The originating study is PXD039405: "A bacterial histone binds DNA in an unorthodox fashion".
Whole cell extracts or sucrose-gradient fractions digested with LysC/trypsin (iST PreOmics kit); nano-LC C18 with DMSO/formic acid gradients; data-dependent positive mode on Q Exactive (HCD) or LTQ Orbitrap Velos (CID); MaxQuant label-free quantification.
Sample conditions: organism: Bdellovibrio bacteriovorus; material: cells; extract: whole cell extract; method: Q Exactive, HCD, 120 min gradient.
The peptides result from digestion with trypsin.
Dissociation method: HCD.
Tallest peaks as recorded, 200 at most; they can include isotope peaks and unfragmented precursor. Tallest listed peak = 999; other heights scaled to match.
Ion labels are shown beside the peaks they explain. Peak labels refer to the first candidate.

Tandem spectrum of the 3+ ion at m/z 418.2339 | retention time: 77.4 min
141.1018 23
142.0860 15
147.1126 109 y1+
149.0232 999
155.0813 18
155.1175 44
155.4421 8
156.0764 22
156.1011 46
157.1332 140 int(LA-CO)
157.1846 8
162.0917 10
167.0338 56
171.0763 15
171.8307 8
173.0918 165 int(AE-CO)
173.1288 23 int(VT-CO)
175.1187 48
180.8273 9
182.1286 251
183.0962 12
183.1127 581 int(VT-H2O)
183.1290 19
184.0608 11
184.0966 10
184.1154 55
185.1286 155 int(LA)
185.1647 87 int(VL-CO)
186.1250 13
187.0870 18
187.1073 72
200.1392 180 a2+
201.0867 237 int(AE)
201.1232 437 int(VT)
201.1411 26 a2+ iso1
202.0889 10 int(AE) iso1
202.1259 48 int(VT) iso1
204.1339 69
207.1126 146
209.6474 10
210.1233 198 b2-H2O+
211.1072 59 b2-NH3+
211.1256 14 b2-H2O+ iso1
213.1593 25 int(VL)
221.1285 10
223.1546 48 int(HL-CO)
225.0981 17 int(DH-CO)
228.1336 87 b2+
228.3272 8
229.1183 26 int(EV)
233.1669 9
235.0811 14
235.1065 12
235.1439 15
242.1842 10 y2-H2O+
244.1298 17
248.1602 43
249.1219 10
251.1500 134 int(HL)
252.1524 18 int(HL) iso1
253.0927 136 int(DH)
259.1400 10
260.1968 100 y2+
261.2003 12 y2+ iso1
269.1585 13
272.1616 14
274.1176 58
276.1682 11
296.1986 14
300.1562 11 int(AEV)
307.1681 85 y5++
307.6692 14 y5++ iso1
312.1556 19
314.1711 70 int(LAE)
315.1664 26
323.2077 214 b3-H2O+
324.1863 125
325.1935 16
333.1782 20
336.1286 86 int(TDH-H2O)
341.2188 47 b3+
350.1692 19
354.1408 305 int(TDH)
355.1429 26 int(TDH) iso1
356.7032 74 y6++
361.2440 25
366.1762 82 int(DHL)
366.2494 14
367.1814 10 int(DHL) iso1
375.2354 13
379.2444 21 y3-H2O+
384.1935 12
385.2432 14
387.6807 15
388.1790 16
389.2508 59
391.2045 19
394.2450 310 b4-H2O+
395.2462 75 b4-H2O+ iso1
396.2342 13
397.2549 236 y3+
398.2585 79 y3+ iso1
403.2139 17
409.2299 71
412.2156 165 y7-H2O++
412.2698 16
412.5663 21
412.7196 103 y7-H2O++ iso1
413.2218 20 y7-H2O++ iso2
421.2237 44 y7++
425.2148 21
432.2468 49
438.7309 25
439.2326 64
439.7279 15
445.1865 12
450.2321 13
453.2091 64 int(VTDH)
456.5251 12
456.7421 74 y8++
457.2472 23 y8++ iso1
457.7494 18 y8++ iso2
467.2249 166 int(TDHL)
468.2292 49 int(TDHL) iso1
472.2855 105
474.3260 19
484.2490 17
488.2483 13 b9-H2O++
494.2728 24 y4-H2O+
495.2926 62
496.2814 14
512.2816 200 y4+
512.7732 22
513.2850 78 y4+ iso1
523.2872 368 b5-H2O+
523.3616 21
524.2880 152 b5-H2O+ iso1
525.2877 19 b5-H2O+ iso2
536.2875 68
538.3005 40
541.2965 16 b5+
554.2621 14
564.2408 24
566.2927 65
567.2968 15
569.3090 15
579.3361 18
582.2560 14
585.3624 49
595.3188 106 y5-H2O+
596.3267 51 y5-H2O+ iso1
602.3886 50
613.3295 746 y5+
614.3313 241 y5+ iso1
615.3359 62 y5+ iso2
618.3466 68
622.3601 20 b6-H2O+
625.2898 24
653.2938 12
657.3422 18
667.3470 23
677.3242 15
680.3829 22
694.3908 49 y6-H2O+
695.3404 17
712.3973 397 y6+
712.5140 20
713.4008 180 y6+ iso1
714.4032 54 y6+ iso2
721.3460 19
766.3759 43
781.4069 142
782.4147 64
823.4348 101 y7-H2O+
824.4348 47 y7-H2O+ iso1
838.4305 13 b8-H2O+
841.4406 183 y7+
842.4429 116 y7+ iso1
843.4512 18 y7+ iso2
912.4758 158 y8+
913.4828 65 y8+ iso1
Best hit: QVLAEVTDHLK [99%]
Modifications: none | Formula: C55H93N15O18 | Error: -1.9 ppm | Matched intensity: 68% | Backbone bonds with an ion: 9 of 10 | Source protein: Alanine--tRNA ligase (alaS, P61698) | Position in protein: 818-828 | Precursor neutral mass: 1251.680 Da | Order taken from the database: Q1-V2